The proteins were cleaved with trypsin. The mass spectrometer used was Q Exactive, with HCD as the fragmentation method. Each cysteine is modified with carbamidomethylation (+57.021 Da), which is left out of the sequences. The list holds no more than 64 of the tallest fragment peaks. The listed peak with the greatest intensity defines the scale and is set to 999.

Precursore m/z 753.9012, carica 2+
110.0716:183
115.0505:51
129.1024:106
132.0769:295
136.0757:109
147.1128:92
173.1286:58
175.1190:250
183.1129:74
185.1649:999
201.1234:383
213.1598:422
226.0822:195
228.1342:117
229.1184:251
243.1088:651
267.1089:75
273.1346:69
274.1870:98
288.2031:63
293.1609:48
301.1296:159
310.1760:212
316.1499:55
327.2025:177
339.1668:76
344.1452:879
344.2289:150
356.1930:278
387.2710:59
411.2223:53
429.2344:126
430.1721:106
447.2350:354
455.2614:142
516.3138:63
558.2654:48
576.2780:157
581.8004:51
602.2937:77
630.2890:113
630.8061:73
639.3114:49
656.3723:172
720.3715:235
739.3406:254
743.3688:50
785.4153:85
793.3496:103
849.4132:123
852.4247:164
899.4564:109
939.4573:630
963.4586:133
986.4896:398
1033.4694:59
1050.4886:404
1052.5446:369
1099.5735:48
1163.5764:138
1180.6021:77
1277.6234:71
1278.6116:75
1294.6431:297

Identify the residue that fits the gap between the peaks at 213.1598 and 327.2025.
gap=114.0427; residue=asparagine (N); residue mass=114.0429

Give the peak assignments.
147.11  y1 +K
310.18  y2 +Y
447.24  y3 +H
576.28  y4 +E
739.34  y5 +Y
852.42  y6 +L
939.46  y7 +S
1052.54  y8 +L
1180.60  y9 +Q
1294.64  y10 +N
213.16  b2 +VI
327.20  b3 +N
455.26  b4 +Q
129.10  y1-H2O
558.27  y4-H2O
1163.58  y9-NH3
581.80  y9-H2O²⁺
1277.62  y10-NH3
639.31  y10-NH3²⁺
185.16  a2
173.13  int(LS-CO)
183.11  int(LS-H2O)
201.12  int(LS)
228.13  int(IN)
243.11  int(NQ)
267.11  int(EH)
273.13  int(HY-CO)
301.13  int(HY)
356.19  int(INQ)
430.17  int(YEH)
110.07  imm. H
136.08  imm. Y

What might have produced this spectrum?
VINQLSLYEHYK
Probability: 0.99

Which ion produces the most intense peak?
Peak m/z 185.1649 -> a2: the first 2 residues (VI), charge 1+, minus CO.